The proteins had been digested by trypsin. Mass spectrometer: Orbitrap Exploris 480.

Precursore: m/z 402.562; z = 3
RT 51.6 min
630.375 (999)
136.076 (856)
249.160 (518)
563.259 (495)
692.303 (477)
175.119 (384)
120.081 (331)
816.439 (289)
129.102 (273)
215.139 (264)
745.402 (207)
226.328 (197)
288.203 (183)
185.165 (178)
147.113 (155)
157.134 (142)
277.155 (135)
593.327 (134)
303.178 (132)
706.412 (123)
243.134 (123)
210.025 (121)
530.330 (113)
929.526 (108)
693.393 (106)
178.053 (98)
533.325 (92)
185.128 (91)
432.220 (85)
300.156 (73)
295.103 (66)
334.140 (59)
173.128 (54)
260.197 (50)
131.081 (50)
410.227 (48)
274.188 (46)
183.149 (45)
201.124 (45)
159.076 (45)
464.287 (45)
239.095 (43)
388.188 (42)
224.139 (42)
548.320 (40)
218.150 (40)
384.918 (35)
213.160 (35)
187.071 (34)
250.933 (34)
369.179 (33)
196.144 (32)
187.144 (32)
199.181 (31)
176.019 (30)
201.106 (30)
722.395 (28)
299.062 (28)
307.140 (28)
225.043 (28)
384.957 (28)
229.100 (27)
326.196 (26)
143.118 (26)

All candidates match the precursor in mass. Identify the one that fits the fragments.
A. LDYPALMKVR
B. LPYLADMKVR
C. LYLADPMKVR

Answer C: LYLADPMKVR.

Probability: 99%
Fragment matches: 136.076 imm(Y), 157.134 int LA-28, 159.076 int AD-28, 175.119 y1, 185.128 int LA, 187.071 int AD, 201.106 int PM-28, 229.100 int PM, 249.160 a2, 274.188 y2, 277.155 b2, 300.156 int LAD, 533.325 y4, 630.375 y5, 745.402 y6, 816.439 y7, 929.526 y8